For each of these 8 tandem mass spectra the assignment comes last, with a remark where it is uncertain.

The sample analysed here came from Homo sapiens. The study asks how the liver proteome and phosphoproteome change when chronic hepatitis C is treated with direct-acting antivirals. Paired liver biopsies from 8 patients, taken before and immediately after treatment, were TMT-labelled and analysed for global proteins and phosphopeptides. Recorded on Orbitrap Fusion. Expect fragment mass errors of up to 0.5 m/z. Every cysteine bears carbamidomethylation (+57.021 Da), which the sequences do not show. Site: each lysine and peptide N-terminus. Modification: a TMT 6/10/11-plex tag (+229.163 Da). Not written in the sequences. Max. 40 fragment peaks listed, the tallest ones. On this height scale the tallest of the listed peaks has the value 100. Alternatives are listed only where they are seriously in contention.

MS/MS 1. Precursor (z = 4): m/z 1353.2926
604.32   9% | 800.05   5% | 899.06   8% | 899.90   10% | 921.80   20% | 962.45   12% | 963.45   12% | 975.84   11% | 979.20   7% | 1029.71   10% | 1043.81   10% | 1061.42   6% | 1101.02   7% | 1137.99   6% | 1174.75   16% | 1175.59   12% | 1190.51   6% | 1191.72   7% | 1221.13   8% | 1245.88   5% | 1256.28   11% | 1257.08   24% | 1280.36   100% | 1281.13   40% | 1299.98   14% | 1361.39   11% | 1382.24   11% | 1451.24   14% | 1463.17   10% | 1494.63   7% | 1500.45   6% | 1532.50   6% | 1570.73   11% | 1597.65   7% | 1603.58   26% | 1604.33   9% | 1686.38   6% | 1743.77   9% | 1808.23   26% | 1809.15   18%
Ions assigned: nothing assigned
Proposed peptides: not identified
Measured neutral mass: 5409.141 Da

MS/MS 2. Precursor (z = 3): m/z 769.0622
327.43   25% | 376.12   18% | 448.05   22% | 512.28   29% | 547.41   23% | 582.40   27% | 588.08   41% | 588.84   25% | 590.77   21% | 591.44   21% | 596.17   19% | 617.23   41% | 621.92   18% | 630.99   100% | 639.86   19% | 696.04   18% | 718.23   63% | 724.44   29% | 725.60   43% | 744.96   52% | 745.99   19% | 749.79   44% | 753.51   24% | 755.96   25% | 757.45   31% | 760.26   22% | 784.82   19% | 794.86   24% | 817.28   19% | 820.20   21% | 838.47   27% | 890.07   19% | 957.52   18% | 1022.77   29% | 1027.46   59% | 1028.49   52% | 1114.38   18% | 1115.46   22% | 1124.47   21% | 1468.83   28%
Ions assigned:
y5 617.23
y6 +T 718.23
y7 +V 817.28
y9 +PL 1027.46
y10 +S 1114.38
b4²⁺ 376.12
b5 +S 838.47
b9²⁺ 596.17
b10²⁺ +S 639.86
b12²⁺ +PL 744.96
b13²⁺ +V 794.86
b17²⁺ 1022.77
b4-H3PO4²⁺ 327.43
b7-H3PO4²⁺ 448.05
b8-H3PO4²⁺ 512.28
b9-H3PO4²⁺ 547.41
b10-H3PO4²⁺ 590.77
b10-H2O²⁺ 630.99
b12-H3PO4²⁺ 696.04
Proposed peptides:
#1 RVS(ph)VSPGQASPLVTPEESR: 0.70
#2 RVSVS(ph)PGQASPLVTPEESR: 0.25
From protein: tRNA pseudouridine synthase-like 1 (PUSL1, Q8N0Z8)
Position in protein: 197-215
Measured neutral mass: 2304.165 Da

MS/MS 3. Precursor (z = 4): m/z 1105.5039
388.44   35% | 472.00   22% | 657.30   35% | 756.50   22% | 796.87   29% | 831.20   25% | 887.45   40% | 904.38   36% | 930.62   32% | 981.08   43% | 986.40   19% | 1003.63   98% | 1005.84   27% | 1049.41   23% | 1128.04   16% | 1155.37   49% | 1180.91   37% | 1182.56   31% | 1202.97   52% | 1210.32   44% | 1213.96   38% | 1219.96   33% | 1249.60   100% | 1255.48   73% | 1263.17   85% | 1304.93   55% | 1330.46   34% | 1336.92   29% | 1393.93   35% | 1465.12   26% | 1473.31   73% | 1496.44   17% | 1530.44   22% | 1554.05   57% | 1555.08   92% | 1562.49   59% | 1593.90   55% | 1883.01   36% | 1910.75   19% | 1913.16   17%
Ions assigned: nothing assigned
Proposed peptides: not identified
Measured neutral mass: 4417.986 Da

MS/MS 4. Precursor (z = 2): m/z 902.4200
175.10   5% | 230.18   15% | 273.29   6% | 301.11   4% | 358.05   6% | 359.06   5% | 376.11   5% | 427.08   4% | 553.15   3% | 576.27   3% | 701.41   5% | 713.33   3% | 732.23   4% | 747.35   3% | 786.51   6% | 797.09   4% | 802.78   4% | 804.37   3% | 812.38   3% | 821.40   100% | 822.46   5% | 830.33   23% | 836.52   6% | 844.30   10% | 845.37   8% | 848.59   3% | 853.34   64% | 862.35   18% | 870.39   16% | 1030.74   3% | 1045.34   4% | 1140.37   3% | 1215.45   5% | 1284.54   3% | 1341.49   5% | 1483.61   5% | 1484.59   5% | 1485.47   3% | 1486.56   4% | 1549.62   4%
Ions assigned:
y1 +R 175.10
y5 576.27
y10 1045.34
b1 +A 301.11
b2 +G 358.05
b6 830.33
y14-NH3 1486.56
b3-H3PO4 427.08
b6-H2O 812.38
a1 273.29
prec-H3PO4²⁺ 853.34
Proposed peptides:
#1 AGS(ph)M(ox)SAELGVGCALR: 0.90
#2 AGSM(ox)S(ph)AELGVGCALR: 0.05
Molecular formula: C67[13C]4H124N20[15N]O27PS2
Matched intensity: 33%
From protein: Pyridoxal phosphate homeostasis protein (PLPBP, O94903)
Position in protein: 4-18
Measured neutral mass: 1802.825 Da
Order taken from the database: S3-S5, E7-V10, G11-L14

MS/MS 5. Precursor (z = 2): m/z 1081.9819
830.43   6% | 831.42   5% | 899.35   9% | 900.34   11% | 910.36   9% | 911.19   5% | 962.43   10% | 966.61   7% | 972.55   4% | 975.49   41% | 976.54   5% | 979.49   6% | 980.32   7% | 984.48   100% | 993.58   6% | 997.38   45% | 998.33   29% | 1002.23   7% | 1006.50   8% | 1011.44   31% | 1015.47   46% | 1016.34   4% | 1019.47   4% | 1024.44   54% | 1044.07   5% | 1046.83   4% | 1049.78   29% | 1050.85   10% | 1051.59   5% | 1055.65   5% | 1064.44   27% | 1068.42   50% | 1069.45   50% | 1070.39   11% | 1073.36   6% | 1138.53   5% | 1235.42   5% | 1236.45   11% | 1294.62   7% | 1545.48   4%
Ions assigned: nothing assigned
Proposed peptides: no confident match
Measured neutral mass: 2161.949 Da

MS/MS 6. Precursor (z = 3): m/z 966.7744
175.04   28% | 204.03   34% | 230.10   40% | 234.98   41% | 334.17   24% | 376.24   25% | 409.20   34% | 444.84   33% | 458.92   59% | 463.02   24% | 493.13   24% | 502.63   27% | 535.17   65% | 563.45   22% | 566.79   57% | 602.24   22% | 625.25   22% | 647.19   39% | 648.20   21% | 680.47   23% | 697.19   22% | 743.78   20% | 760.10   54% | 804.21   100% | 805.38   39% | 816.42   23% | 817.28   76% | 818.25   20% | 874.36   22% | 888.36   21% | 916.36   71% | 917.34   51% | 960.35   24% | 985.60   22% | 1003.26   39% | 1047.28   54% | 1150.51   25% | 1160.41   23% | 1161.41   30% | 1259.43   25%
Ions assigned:
y1 +R 175.04
y4 +SCL 535.17
y7 +PGD 804.21
b5 647.19
b7 +LG 817.28
b7²⁺ 409.20
b8 +V 916.36
b9 +S 1003.26
b10 +M(ox) 1150.51
b11²⁺ +V 625.25
y9-H3PO4 960.35
y11-H3PO4 1160.41
y12-H3PO4 1259.43
y14-H2O²⁺ 816.42
a8 888.36
y10-H3PO4 or b19-H3PO4²⁺ 1047.28
b5 iso1 648.20
y7 iso1 805.38
b7 iso1 818.25
b8 iso1 917.34
Proposed peptides:
#1 SESGGLGVSM(ox)VEYVLSSS(ph)PGDSCLR: 0.80
#2 SESGGLGVSM(ox)VEYVLSS(ph)SPGDSCLR: 0.15
From protein: Pumilio homolog 1 (PUM1, Q14671)
Position in protein: 212-236
Measured neutral mass: 2897.301 Da

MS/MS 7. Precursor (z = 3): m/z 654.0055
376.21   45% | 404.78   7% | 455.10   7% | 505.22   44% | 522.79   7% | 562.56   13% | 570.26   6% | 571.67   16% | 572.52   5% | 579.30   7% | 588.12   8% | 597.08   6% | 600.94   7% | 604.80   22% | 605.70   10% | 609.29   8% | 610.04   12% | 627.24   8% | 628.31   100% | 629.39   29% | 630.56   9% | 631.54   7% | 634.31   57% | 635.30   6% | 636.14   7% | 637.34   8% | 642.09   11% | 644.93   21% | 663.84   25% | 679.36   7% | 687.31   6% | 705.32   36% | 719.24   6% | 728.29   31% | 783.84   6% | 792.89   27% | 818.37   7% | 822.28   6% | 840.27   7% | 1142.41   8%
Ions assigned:
y1 +K 376.21
y2 +E 505.22
y3 +E 634.31
y4 +A 705.32
y5 +L 818.37
b5 840.27
b8 +SSQ 1142.41
b8²⁺ 571.67
b9²⁺ +L 628.31
b10²⁺ +A 663.84
b11²⁺ +E 728.29
y4-H2O 687.31
b5-H2O 822.28
b6-H2O²⁺ 455.10
b8-H3PO4²⁺ 522.79
b9-H3PO4²⁺ 579.30
b11-H3PO4²⁺ 679.36
b11-H2O²⁺ 719.24
b12-H2O²⁺ 783.84
b12²⁺ or y12-H2O²⁺ 792.89
y3 iso1 635.30
Proposed peptides:
#1 QTS(ph)LTSSQLAEEK: 0.50
#2 QT(ph)SLTSSQLAEEK: 0.30
#3 QTSLTS(ph)SQLAEEK: 0.10
#4 QTSLT(ph)SSQLAEEK: 0.05
From protein: Angiomotin-like protein 1 (AMOTL1, Q8IY63)
Position in protein: 807-819
Measured neutral mass: 1958.995 Da

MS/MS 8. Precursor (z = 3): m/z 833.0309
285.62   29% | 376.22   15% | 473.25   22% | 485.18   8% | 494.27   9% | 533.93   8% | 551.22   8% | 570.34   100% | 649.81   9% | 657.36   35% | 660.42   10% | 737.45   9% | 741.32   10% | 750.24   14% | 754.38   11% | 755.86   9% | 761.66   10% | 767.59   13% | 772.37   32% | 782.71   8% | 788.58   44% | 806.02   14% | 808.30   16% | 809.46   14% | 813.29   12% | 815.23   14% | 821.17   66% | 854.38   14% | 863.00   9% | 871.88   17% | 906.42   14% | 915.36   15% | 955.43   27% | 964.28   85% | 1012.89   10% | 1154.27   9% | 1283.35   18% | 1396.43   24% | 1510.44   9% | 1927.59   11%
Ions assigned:
y1 +K 376.22
y2 +P 473.25
y3 +P 570.34
y3²⁺ 285.62
y4 +S 657.36
y5 +D 772.37
y7²⁺ +SQ 494.27
y8²⁺ +N 551.22
b8 1154.27
b9 +E 1283.35
b10 +L 1396.43
b11 +N 1510.44
b11²⁺ 755.86
b15 1927.59
b15²⁺ 964.28
y5-H2O 754.38
y7-H2O²⁺ 485.18
b10-H3PO4²⁺ 649.81
b12-H3PO4²⁺ 750.24
b13-H2O²⁺ 854.38
b14-H3PO4²⁺ 871.88
b15-H3PO4²⁺ 915.36
b15-H2O²⁺ 955.43
b16²⁺ or b17-H3PO4²⁺ 1012.89
Proposed peptides:
#1 SAS(ph)S(ph)DTSEELNSQDSPPK: 0.15
#2 SASS(ph)DTS(ph)EELNSQDSPPK: 0.15
#3 SAS(ph)SDTS(ph)EELNSQDSPPK: 0.15
#4 SASS(ph)DT(ph)SEELNSQDSPPK: 0.10
#5 something unlisted: 0.45
Measured neutral mass: 2496.071 Da